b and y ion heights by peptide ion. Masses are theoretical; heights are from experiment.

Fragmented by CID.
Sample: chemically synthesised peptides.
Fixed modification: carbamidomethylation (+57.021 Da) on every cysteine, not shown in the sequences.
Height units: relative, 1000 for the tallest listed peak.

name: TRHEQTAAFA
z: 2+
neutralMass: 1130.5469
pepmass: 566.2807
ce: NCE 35
mz_values: [521.757, 448.223, 895.438, 237.123, 412.704, 824.401, 652.316, 753.364, 480.245, 524.258, 258.156, 308.160, 377.186, 515.757, 874.405, 395.215, 608.304]
intensity_values: [1000, 780, 260, 100, 100, 100, 40, 40, 30, 30, 20, 20, 20, 20, 20, 10, 10]
ion: ["b9++", "b8++", "b8", "y2", "b7++", "b7", "b5", "b6", "y5", "b4", "b2", "y3", "b6++", "y9++", "y8", "b3", "y6"]

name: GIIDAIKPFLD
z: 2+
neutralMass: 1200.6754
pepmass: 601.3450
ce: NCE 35
mz_values: [583.345, 619.345, 491.250, 572.834, 534.826, 732.429, 470.261, 516.292, 918.493, 711.440, 955.561, 1068.645, 803.466, 399.224, 478.284, 1031.577, 284.197, 247.129, 402.237, 808.493]
intensity_values: [1000, 480, 400, 360, 330, 260, 240, 210, 200, 190, 110, 70, 60, 50, 50, 50, 40, 30, 10, 10]
ion: ["b6", "y5", "y4", "y10++", "b10++", "y6", "b5", "y9++", "y8", "b7", "b9", "b10", "y7", "b4", "b9++", "y9", "b3", "y2", "y7++", "b8"]

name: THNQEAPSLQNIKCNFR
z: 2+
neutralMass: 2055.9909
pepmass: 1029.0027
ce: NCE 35
mz_values: [1376.710, 909.949, 1447.747, 681.295, 724.356, 596.261, 1333.650, 951.483, 978.464, 1079.542, 610.258, 1576.790, 1461.745, 837.440, 1106.522, 1192.625, 436.230, 481.215, 852.928, 1704.849, 353.157, 610.786, 688.859, 1220.565, 1279.658, 1818.892, 788.899, 778.348, 865.380, 1882.886, 322.187]
intensity_values: [1000, 660, 340, 290, 260, 200, 190, 160, 160, 160, 150, 100, 90, 70, 70, 60, 50, 50, 50, 50, 40, 40, 40, 40, 40, 40, 30, 20, 20, 20, 10]
ion: ["y11", "y15++", "y12", "b6", "y5", "y4", "b12", "y7", "b9", "y8", "b5", "y13", "b13", "y6", "b10", "y9", "y3", "b4", "y14++", "y14", "b3", "b11++", "y11++", "b11", "y10", "y15", "y13++", "b7", "b8", "b16", "y2"]

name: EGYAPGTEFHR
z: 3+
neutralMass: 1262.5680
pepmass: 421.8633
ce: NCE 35
mz_values: [422.209, 457.728, 539.259, 373.683, 459.246, 746.358, 689.337, 588.289, 175.119, 312.178, 345.172, 294.648, 567.770]
intensity_values: [1000, 889, 611, 583, 500, 444, 305, 222, 194, 139, 139, 56, 28]
ion: ["y7++", "y8++", "y9++", "y6++", "y3", "y6", "y5", "y4", "y1", "y2", "y5++", "y4++", "y10++"]

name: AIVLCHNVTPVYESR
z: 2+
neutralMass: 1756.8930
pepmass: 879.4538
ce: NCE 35
mz_values: [750.378, 851.426, 1064.537, 1201.596, 737.859, 950.494, 907.482, 1008.530, 1361.627, 787.393, 808.413, 601.302, 681.317, 694.370, 554.257, 1496.757, 1204.651, 602.829, 1474.711, 1367.714, 262.151, 284.197, 391.194, 397.281, 557.312, 792.398, 1583.789, 653.325, 843.935, 1573.779]
intensity_values: [1000, 880, 720, 610, 410, 410, 400, 370, 350, 270, 270, 240, 240, 240, 150, 150, 140, 110, 100, 70, 60, 60, 60, 50, 50, 30, 30, 20, 20, 20]
ion: ["y6", "y7", "y9", "y10", "y12++", "y8", "b8", "b9", "y11", "y13++", "b7", "y10++", "y11++", "b6", "y4", "b13", "b11", "b11++", "y12", "b12", "y2", "b3", "y3", "b4", "b5", "b14++", "b14", "y5", "y14++", "y13"]

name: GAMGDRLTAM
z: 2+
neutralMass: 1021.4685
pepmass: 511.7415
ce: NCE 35
mz_values: [447.712, 802.388, 763.377, 873.425, 221.095, 437.216, 483.231, 701.340, 150.058, 706.355, 322.143, 588.256, 894.417, 260.106, 591.328, 432.155, 294.632, 317.128, 401.697, 435.227, 351.174, 382.192]
intensity_values: [1000, 890, 480, 460, 390, 380, 210, 200, 110, 100, 80, 70, 70, 60, 60, 50, 40, 40, 40, 40, 20, 20]
ion: ["y8++", "b8", "y7", "b9", "y2", "b9++", "y9++", "b7", "y1", "y6", "y3", "b6", "y8", "b3", "y5", "b5", "b6++", "b4", "b8++", "y4", "b7++", "y7++"]

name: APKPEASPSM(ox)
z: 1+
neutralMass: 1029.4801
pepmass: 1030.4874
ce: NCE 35
mz_values: [681.357, 734.303, 862.398, 594.325, 523.287, 350.138, 865.441, 437.170, 959.450, 778.409, 637.250, 508.207]
intensity_values: [1000, 940, 610, 250, 160, 140, 130, 50, 50, 40, 20, 10]
ion: ["b7", "y7", "y8", "b6", "b5", "y3", "b9", "y4", "y9", "b8", "y6", "y5"]

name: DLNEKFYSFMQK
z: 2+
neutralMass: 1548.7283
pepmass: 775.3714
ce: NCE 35
mz_values: [950.444, 717.858, 803.376, 1078.539, 661.316, 640.312, 747.367, 910.430, 472.204, 1207.582, 553.280, 1144.531, 1275.571, 406.212, 1403.630, 997.463, 1321.625, 343.161, 539.773, 600.299, 275.171, 455.719, 604.294, 572.769, 638.289, 702.319, 229.118]
intensity_values: [1000, 870, 520, 440, 420, 340, 220, 170, 150, 140, 130, 130, 120, 100, 90, 70, 70, 50, 50, 50, 40, 40, 40, 20, 20, 20, 10]
ion: ["y7", "y11++", "y6", "y8", "y10++", "y5", "b6", "b7", "b4", "y9", "y4", "b9", "b10", "y3", "b11", "b8", "y10", "b3", "y8++", "b5", "y2", "b7++", "y9++", "b9++", "b10++", "b11++", "b2"]

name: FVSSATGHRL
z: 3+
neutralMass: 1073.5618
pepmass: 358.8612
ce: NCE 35
mz_values: [414.720, 247.144, 464.254, 327.688, 371.204, 482.283]
intensity_values: [1000, 130, 70, 10, 10, 10]
ion: ["y8++", "b2", "y9++", "y6++", "y7++", "y4"]

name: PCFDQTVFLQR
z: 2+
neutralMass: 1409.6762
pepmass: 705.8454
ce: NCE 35
mz_values: [1153.600, 891.505, 563.330, 520.186, 1006.532, 763.446, 662.398, 648.245, 258.091, 416.262, 657.319, 848.361, 405.159, 303.178, 995.429, 1313.631, 1236.572, 749.292, 1108.513, 577.304, 331.703, 446.256, 503.769, 382.227]
intensity_values: [1000, 960, 940, 830, 490, 450, 410, 280, 270, 260, 170, 170, 150, 130, 120, 110, 100, 90, 70, 60, 50, 40, 40, 20]
ion: ["y9", "y7", "y4", "b4", "y8", "y6", "y5", "b5", "b2", "y3", "y10++", "b7", "b3", "y2", "b8", "y10", "b10", "b6", "b9", "y9++", "y5++", "y7++", "y8++", "y6++"]

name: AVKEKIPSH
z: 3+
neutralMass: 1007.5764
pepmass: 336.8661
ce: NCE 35
mz_values: [419.743, 156.077, 171.113, 227.126, 556.345, 469.277, 243.109, 340.162, 453.246, 428.250, 299.208, 278.676, 291.174, 669.429, 427.261, 355.695, 581.341, 710.383]
intensity_values: [1000, 758, 565, 434, 394, 283, 222, 121, 121, 111, 101, 71, 61, 61, 51, 20, 20, 10]
ion: ["y7++", "y1", "b2", "y4++", "b5", "y8++", "y2", "y3", "y4", "b4", "b3", "b5++", "y5++", "b6", "b8++", "y6++", "y5", "y6"]

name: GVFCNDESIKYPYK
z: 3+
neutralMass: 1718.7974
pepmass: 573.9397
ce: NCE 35
mz_values: [782.361, 708.827, 628.812, 514.277, 304.166, 449.755, 464.196]
intensity_values: [1000, 288, 96, 27, 14, 14, 14]
ion: ["y12++", "y11++", "y10++", "y8++", "b3", "y7++", "b4"]

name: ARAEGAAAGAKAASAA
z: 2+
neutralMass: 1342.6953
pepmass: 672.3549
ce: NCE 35
mz_values: [755.379, 627.321, 627.831, 592.313, 636.836, 556.284, 477.759, 513.278, 1025.549, 428.225, 916.485, 954.512, 589.330, 548.797, 788.426, 485.247, 717.389, 319.161, 390.198, 458.746, 859.463, 523.267, 646.352, 826.417, 1116.564, 299.183, 430.235, 518.293, 698.358, 1183.618]
intensity_values: [1000, 783, 717, 522, 522, 457, 391, 370, 304, 283, 239, 217, 196, 130, 130, 109, 109, 87, 87, 87, 87, 65, 65, 65, 65, 43, 43, 43, 43, 43]
ion: ["b9", "b7", "b15++", "b14++", "y15++", "b6", "b11++", "b12++", "b12", "b4", "y12", "b11", "y7", "b13++", "y10", "b5", "y9", "y4", "y5", "y12++", "y11", "y13++", "y8", "b10", "y14", "b3", "y11++", "y6", "b8", "b14"]